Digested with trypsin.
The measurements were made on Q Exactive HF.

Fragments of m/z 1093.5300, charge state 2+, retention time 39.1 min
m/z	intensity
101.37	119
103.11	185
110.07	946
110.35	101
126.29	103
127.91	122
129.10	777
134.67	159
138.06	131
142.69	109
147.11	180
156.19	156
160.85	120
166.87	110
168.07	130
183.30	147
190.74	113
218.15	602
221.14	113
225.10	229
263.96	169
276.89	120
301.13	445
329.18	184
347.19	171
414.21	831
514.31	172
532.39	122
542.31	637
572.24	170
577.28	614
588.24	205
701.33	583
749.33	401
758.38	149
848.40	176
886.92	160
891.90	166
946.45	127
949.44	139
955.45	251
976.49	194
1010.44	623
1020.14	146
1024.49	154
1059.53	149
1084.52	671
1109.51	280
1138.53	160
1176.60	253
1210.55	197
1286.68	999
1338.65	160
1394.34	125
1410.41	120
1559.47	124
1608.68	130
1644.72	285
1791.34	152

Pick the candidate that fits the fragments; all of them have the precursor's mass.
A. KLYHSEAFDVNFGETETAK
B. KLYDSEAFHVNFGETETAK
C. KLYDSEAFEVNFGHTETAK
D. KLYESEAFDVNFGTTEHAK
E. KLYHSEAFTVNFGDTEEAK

E, peptide KLYHSEAFTVNFGDTEEAK. Matching b and y ions: 7 for A, 2 for B, 2 for C, 2 for D and 13 for E.

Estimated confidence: 90%
Assigned peaks: y1 (147.11), y2 (218.15), y3 (347.19), y5 (577.28), y7 (749.33), y9 (1010.44), y10 (1109.51), y11 (1210.55), y15 (1644.72), b4 (542.31), b6 (758.38), b8 (976.49), b10 (1176.60), y1-H2O (129.10), y3-H2O (329.18), b9-H2O (1059.53), a4 (514.31), precursor-H2O(2+) (1084.52), HS internal (225.10), YH internal (301.13), LYH internal (414.21), imm. H (110.07)